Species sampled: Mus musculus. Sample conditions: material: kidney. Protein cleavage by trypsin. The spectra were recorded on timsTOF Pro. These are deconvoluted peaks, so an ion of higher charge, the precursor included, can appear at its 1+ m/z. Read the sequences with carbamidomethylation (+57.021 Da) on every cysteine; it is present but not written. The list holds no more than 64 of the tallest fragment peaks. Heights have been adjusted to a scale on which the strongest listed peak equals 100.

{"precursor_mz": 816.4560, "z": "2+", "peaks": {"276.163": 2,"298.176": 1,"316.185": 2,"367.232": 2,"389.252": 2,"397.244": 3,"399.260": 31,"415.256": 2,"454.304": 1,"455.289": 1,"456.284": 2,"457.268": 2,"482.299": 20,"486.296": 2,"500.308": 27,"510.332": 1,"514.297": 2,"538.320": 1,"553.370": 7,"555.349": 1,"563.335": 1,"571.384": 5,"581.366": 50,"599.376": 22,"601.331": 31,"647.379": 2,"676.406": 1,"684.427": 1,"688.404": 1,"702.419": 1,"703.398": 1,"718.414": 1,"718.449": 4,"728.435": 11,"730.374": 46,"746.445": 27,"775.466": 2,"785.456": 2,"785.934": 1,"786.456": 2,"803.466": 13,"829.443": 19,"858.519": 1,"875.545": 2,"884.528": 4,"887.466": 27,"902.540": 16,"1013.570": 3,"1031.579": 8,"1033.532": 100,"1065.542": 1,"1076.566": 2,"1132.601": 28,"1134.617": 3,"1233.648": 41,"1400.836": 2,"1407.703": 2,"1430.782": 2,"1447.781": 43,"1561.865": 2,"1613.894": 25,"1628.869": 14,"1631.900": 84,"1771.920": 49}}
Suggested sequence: ALK(hib)TVFGVEPDLTR
ID confidence: 90%
Alternative assignments: none
Elemental formula: C74H122N18O23
Precursor error: +2.7 ppm
Matched intensity: 79%
Bonds covered: 9 of 13
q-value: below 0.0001
Protein match: Cytosolic non-specific dipeptidase (Cndp2, Q9D1A2)
Protein positions: 400-413
Labelled peaks:
* 1033.532 = y9
* 1631.900 = precursor
* 581.366 = b5-H2O
* 730.374 = y6
* 1447.781 = y12
* 1233.648 = y11
* 399.260 = b3
* 601.331 = y5
* 1132.601 = y10
* 500.308 = b4
* 746.445 = b6
* 599.376 = b5
* 482.299 = b4-H2O
* 829.443 = y7
* 902.540 = b8
* 803.466 = b7
* 728.435 = b6-H2O
* 1031.579 = b9
* 571.384 = a5
* 718.449 = a6
* 884.528 = b8-H2O
* 1013.570 = b9-H2O
* 397.244 = K(hib)TV-H2O internal
* 316.185 = K(hib)T internal
* 415.256 = K(hib)TV internal
* 785.456 = b7-H2O
* 389.252 = y3
* 298.176 = K(hib)T-H2O internal